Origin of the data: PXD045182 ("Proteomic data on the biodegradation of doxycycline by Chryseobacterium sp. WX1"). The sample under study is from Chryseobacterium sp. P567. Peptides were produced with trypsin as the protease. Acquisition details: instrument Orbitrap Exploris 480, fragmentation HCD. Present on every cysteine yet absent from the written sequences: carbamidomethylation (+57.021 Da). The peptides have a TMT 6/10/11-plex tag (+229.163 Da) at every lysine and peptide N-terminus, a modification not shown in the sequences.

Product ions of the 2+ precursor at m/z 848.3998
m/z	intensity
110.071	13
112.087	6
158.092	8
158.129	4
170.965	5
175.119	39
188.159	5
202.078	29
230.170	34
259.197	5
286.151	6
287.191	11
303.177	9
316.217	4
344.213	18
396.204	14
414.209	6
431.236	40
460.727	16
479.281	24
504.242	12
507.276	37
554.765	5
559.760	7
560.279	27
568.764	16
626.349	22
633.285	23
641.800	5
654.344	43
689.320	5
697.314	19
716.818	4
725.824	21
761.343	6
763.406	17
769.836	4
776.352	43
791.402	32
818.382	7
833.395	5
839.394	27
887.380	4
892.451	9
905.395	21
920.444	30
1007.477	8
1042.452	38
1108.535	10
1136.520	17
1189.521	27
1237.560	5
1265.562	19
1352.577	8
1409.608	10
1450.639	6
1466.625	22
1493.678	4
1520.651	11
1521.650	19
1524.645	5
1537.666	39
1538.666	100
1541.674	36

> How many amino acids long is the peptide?
A total of 13 residues.

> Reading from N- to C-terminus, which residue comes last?
That is arginine (R).

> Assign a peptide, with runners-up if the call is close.
GGYFHESEEQGAR (prob. 99%)

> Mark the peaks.
imm. H 110.07, imm. R-NH3 112.09, y1-NH3 158.09, y1 175.12, intact tag 230.17, a1 259.20, y3-NH3 286.15, b1 287.19, y3 303.18, a2 316.22, b2 344.21, y4-NH3 414.21, y4 431.24, b6++ 460.73, a3 479.28, b7++ 504.24, b3 507.28, b8-H2O++ 559.76, y5 560.28, b8++ 568.76, a4 626.35, b9++ 633.29, b4 654.34, y6 689.32, b10++ 697.31, b11-H2O++ 716.82, b11++ 725.82, b12++ 761.34, a5 763.41, y7 776.35, b5 791.40, precursor-H2O++ 839.39, y8-H2O 887.38, a6 892.45, y8 905.40, b6 920.44, b7 1007.48, y9 1042.45, b8 1136.52, y10 1189.52, a9 1237.56, b9 1265.56, y11 1352.58, y12 1409.61, b11 1450.64

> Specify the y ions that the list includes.
y1, y3, y4, y5, y6, y7, y8, y9, y10, y11 and y12.